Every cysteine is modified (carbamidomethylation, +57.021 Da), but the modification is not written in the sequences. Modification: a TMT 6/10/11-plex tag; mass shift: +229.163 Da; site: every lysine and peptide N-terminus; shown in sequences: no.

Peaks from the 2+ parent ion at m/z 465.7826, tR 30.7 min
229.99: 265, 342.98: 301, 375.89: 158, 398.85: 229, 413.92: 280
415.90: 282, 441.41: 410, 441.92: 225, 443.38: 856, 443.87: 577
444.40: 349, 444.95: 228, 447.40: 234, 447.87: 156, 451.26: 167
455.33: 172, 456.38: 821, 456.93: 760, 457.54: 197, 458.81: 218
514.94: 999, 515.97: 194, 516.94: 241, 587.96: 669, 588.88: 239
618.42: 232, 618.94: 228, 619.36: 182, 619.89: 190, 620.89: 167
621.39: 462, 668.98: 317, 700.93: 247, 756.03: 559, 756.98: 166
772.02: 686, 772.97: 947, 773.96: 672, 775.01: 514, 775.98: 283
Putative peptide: LATPGSR
How sure: fairly confident, 95%
Formula: C37[13C]4H72N11[15N]O12; Monoisotopic mass: 929.5497 Da; Precursor error: +1.0 ppm; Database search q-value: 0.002; Termini: one end was not made by the enzyme
Identified fragments: b1 at 342.98; y4-NH3 at 398.85; b2 at 413.92; y4 at 415.90; precursor-H2O^2 at 456.38; b3 at 514.94; b3 13C at 515.97; y5 at 516.94; y6 at 587.96; y6 13C at 588.88; b5 at 668.98; b6 at 756.03; b6 13C at 756.98

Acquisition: Sample organism: Homo sapiens. The protease used was trypsin. Instrument = Orbitrap Fusion; fragmentation = CID. Fragment m/z values are accurate only to about 0.5.